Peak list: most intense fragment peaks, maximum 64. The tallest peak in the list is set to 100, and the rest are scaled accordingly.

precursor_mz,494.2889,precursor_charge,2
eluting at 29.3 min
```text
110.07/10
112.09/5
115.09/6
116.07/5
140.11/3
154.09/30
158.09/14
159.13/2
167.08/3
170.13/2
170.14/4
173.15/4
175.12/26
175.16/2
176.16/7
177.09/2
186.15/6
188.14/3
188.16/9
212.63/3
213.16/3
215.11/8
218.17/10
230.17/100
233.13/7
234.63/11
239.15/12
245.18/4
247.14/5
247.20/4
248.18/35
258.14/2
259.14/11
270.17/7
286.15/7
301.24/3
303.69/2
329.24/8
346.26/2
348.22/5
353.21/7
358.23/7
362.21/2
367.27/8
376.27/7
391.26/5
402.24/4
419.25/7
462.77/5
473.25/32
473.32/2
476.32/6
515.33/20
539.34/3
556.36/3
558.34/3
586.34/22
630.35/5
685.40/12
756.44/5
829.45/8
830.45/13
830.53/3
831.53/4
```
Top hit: [TMT6plex]-QDIVAGR
Estimated confidence: confident
Calculated mass: 986.5712 Da | Share of listed intensity explained: 46% | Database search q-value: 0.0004 | Protein's organism: Mus musculus | Precursor neutral mass: 986.563 Da | Residues the ladder does not order: none
Assigned peaks:
mz,ion
230.17,tag ion
473.25,b(2)
175.12,y(1)
586.34,b(3)
515.33,y(5)
158.09,y(1)-17
685.40,b(4)
215.11,y(2)-17
358.23,b(1)
286.15,y(3)-17
630.35,y(6)
756.44,b(5)
112.09,R-17 immonium
402.24,y(4)
558.34,a(3)

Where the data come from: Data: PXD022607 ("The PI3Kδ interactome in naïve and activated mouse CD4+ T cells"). Taxonomy: Mus musculus. Recorded for this sample: material: CD4+ T cell blasts; extract: streptavidin affinity purification; mixed: p110δ-AviTag vs control pull-down, unstimulated vs TCR-stimulated. Peptides were produced with trypsin as the protease. Peptides were fragmented with HCD and the spectra were recorded on Q Exactive Plus.